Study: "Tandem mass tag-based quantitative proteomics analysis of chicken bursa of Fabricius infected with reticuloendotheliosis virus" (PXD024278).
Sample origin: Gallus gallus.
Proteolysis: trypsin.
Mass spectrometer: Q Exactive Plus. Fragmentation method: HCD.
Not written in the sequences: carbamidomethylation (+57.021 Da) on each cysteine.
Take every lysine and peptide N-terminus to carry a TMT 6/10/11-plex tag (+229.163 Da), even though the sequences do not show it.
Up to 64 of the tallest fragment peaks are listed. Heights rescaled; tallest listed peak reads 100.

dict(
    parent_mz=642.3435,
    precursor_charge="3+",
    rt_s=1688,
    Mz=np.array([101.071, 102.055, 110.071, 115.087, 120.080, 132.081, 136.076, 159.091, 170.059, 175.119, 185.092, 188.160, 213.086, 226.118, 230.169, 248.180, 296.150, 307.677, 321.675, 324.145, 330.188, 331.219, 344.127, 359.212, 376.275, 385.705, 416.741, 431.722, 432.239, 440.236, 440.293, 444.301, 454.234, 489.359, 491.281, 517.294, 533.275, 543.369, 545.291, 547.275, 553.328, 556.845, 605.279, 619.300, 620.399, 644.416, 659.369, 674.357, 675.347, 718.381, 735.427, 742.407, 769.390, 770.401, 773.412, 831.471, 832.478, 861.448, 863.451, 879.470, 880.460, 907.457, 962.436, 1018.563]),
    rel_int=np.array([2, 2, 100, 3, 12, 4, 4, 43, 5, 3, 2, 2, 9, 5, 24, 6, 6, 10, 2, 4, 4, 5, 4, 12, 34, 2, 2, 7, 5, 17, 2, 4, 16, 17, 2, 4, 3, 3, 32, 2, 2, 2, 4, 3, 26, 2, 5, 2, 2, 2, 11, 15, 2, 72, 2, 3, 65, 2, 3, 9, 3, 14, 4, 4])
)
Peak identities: imm(H) = 110.071, b4 = 770.401, y5 = 832.478, imm(W) = 159.091, y1 = 376.275, b2 = 545.291, y3 = 620.399, cleaved tag = 230.169, y2 = 489.359, b5++ = 454.234, a4 = 742.407, b5 = 907.457, b1 = 359.212, y4 = 735.427, int. PD = 213.086, a5 = 879.470, int. HW-CO = 296.150, a1 = 331.219, int. PQ = 226.118, y6 = 1018.563, int. HW = 324.145, a2 = 517.294, int. PDM = 344.127, y5++ = 416.741, int. PD-CO = 185.092, imm(E) = 102.055, b6++ = 547.275, imm(Q) = 101.071
Candidate sequences:
  EWPQHWPDMLK: near certain, 99%
Formula: C85[13C]8H135N19[15N]2O21S; Mass error: +0.8 ppm; Protein's organism: Gallus gallus